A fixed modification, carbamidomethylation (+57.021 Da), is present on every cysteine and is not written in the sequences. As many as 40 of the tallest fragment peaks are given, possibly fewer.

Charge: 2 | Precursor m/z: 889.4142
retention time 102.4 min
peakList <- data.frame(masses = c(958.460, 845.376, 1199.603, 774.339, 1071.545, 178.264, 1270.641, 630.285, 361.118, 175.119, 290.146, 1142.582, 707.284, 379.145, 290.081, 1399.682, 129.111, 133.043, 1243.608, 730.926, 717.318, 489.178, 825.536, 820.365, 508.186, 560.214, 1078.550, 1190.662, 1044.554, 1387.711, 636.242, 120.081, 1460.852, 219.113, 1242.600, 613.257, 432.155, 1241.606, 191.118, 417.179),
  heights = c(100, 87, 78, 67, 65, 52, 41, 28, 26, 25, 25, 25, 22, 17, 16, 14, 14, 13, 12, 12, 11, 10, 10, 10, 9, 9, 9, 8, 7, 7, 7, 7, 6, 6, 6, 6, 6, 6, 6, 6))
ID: FACEAGAIIAGSPQDDR, probability 65%; alternatively FACEAGAILAGSPQDDR, probability 35%
Measured neutral mass: 1776.814 Da
What each peak is, assuming the first:
m/z 175.119: y1
m/z 290.146: y2
m/z 630.285: y5
m/z 717.318: y6
m/z 774.339: y7
m/z 845.376: y8
m/z 958.460: y9
m/z 1071.545: y10
m/z 1142.582: y11
m/z 1199.603: y12
m/z 1270.641: y13
m/z 1399.682: y14
m/z 219.113: b2
m/z 379.145: b3
m/z 508.186: b4
m/z 636.242: b6
m/z 707.284: b7
m/z 820.365: b8
m/z 613.257: y5-NH3
m/z 191.118: a2
m/z 290.081: internal-CE
m/z 361.118: internal-ACE
m/z 432.155: internal-ACEA
m/z 120.081: immonium F
m/z 133.043: immonium C(cam)

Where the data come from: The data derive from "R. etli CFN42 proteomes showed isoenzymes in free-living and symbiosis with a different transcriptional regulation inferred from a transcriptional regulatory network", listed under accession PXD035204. This one is from Rhizobium etli CFN 42. Sample details: strain: CFN42; material: free-living cells; setting: free-living culture; time: 6 h growth; medium: minimal medium with ammonium chloride and succinate. The digesting enzyme was trypsin. For these measurements the instrument was LTQ and fragmentation was done by HCD.